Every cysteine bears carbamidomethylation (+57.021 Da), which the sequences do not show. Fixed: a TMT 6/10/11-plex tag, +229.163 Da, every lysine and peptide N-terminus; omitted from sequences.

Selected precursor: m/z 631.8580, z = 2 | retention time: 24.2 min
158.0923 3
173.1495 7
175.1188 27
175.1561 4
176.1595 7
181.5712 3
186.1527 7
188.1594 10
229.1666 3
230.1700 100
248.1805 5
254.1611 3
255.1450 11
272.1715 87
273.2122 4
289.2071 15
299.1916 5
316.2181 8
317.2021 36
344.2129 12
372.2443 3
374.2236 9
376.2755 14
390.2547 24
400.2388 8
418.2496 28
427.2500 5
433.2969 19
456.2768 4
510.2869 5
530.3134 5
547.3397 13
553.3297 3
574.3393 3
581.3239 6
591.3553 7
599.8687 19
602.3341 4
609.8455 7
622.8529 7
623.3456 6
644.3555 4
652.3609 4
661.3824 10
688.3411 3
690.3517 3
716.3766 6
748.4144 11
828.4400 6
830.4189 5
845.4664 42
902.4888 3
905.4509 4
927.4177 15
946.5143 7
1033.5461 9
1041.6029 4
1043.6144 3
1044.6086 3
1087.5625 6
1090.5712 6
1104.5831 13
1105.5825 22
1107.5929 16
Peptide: STPSNNGK
Assignment confidence: very strong
Error: -1.4 ppm
Cleavages seen: 7 of 7
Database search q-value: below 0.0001
From protein: BSD domain-containing protein 1 (Bsdc1, Q80Y55)
Species: Mus musculus
Precursor neutral mass: 1261.701 Da
Stretches of unproven order: none
Identified fragments:
376.2755  y1
433.2969  y2
547.3397  y3
661.3824  y4
748.4144  y5
845.4664  y6
946.5143  y7
317.2021  b1
418.2496  b2
602.3341  b4
716.3766  b5
830.4189  b6
530.3134  y3-NH3
644.3555  y4-NH3
828.4400  y6-NH3
400.2388  b2-H2O
289.2071  a1
390.2547  a2
574.3393  a4
622.8529  precursor-H2O²⁺
623.3456  precursor-NH3²⁺
230.1700  whole tag

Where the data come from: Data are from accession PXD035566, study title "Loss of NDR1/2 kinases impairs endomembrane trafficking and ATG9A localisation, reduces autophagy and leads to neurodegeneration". Sample organism: Mus musculus. Hippocampus lysis, trypsin digestion, TMT 10-plex labelling, pooling, C18 cleanup, sequential TiO2/Fe-NTA phosphoenrichment (flow-through for total proteome), high-pH reversed-phase fractionation; DDA on Orbitrap Eclipse with HCD MS2 or SPS MS3. Sample conditions: strain: C57BL/6J background; material: hippocampus; time: postnatal day 20; extract: total proteome (phospho-enrichment flow-through), high-pH reversed-phase fraction; tmt mix: 5 control and 5 Ndr1/2 double knockout hippocampi; fraction: high-pH fraction 4. Enzyme: trypsin. Run on Orbitrap Eclipse, fragmented with HCD.